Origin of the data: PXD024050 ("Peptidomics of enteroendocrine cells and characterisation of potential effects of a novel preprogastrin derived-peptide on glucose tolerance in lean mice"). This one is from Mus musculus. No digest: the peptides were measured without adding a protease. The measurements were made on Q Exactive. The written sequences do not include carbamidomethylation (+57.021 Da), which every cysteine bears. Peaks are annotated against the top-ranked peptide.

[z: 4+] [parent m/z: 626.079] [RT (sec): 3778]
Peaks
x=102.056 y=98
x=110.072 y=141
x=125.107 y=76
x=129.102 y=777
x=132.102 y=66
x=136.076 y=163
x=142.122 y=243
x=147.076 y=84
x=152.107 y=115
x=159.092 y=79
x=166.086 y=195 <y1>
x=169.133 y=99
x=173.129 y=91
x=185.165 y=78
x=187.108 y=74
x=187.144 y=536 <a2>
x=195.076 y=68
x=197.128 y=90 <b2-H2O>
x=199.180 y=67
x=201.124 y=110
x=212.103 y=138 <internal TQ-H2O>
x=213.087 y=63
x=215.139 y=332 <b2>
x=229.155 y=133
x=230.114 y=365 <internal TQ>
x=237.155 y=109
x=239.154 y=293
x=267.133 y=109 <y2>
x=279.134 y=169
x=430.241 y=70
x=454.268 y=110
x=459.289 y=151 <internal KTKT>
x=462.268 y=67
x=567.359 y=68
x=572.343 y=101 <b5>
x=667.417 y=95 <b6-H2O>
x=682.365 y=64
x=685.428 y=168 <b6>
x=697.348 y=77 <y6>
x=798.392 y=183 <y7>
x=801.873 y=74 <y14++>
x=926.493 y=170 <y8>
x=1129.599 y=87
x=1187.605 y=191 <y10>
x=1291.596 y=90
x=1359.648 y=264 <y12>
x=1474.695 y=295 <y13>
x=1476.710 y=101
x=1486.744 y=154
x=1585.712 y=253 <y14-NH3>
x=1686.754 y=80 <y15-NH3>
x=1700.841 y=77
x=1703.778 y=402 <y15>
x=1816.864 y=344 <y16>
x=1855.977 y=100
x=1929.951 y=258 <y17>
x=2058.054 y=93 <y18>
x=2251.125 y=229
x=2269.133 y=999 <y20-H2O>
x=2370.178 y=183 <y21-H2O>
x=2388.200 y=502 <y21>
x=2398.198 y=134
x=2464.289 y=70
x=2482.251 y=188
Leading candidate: LTQTKIITQDGDNFKTKTNSTF, probability 99%
Modifications: none
Chemical formula: C109H177N29O38
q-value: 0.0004
Protein match: Retinol-binding protein 2 (Rbp2, Q08652)
Species: Mus musculus
Observed mass: 2500.287 Da